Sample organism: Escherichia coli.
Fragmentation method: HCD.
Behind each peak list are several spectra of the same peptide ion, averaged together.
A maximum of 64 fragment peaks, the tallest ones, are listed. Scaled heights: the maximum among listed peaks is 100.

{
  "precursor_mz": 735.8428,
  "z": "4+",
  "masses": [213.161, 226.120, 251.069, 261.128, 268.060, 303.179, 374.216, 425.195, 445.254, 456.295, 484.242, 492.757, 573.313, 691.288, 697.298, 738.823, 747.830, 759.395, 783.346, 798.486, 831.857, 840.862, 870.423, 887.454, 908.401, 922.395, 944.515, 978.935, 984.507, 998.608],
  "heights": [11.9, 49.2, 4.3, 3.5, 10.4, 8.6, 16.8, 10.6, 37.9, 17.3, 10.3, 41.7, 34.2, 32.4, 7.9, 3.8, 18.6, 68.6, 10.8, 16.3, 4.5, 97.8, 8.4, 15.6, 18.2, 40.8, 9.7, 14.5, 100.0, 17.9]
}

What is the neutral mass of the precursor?
Multiplying (m/z − 1.00728) by 4 gives a neutral mass of 2939.342 Da.

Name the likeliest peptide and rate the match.
TWHHHGEHC(+57.02)AQLADYLPQWQAAGAR (confident, 99%)

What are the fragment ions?
  984.507 y9
  840.862 b14++
  759.395 y7
  226.120 internal PQ
  492.757 y9++
  922.395 b15++
  445.254 y5
  573.313 y6
  691.288 b11++
  747.830 b12++
  374.216 y4
  887.454 y8
  978.935 b16++
  783.346 b13++
  425.195 b3
  484.242 y9-NH3++
  303.179 y3
  870.423 y8-NH3
  831.857 b14-H2O++
  738.823 b12-H2O++